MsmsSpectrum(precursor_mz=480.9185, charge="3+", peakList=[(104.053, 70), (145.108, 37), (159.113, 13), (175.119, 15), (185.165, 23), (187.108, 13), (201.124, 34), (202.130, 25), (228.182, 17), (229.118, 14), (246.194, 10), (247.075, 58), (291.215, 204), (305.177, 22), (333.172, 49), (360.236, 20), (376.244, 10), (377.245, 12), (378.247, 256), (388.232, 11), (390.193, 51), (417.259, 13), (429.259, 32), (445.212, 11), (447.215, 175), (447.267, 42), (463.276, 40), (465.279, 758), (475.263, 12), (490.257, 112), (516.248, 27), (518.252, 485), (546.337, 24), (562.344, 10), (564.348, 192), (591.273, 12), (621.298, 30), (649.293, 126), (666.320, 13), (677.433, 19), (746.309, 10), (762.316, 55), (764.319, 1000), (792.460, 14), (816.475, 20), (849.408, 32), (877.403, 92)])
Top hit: (+144.10)-GMGGAMDLVSSK(+144.10)
Probability: 99%
Mods: an iTRAQ 4-plex tag on the N-terminus and an iTRAQ 4-plex tag on K12
Molecular formula: C54[13C]6H105N15[15N]2O19S2
Monoisotopic mass: 1439.7356 Da
Backbone bonds with an ion: 11 of 11
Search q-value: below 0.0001
Neutral mass: 1439.734 Da
Stretches of unproven order: none
Ion assignments:
y(1) 291.215
y(2) 378.247
y(3) 465.279
y(4) 564.348
y(5) 677.433
y(6) 792.460
b(1) 202.130
b(2) 333.172
b(3) 390.193
b(4) 447.215
b(5) 518.252
b(6) 649.293
b(7) 764.319
b(8) 877.403
y(2)-H2O 360.236
y(3)-H2O 447.267
y(4)-H2O 546.337
b(7)-H2O 746.309
a(2) 305.177
a(5) 490.257
a(6) 621.298
a(8) 849.408
int(VS-CO) 159.113
int(VS) 187.108
int(DL-CO) 201.124
int(DL) 229.118
int(MD) 247.075
imm(M) 104.053
tag ion 145.108

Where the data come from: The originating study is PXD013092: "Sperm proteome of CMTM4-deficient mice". Organism(s): Mus musculus. Recorded for this sample: material: sperm; itraq mix: Cmtm4 knockout and wild type. Proteins were proteolysed with trypsin. Tandem mass spectra were obtained on Q Exactive.